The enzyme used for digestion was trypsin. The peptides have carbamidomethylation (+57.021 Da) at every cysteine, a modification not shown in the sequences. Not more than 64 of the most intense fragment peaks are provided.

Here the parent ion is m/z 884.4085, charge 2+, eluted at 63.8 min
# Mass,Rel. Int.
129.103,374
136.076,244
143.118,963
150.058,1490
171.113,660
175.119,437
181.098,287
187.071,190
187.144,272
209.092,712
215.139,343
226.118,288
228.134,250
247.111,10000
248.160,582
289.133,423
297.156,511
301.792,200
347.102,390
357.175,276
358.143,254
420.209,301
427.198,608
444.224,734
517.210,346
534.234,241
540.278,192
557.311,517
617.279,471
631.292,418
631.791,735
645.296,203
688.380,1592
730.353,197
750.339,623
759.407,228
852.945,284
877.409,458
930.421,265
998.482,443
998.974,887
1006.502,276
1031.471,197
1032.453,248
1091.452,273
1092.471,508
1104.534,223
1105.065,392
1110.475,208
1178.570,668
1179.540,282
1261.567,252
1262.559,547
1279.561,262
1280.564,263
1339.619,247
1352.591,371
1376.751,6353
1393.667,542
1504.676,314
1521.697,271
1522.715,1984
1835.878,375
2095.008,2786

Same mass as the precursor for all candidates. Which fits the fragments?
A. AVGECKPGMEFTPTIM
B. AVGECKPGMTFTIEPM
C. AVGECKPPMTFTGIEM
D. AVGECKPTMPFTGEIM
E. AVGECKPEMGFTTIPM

The answer is AVGECKPGMTFTIEPM, option B.

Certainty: 99%
Labelled peaks: {"a2": 143.118, "y1": 150.058, "b2": 171.113, "b3": 228.134, "y2": 247.111, "internal GEC": 347.102, "b4": 357.175, "y3-H2O": 358.143, "b5": 517.210, "internal PGMTF": 534.234, "b12-H2O²⁺": 631.292, "b12-NH3²⁺": 631.791, "b6": 645.296, "b9": 930.421, "b10": 1031.471, "b12-H2O": 1261.567, "b12-NH3": 1262.559, "b12": 1279.561, "b12 isotope": 1280.564, "b14-NH3": 1504.676, "b14": 1521.697}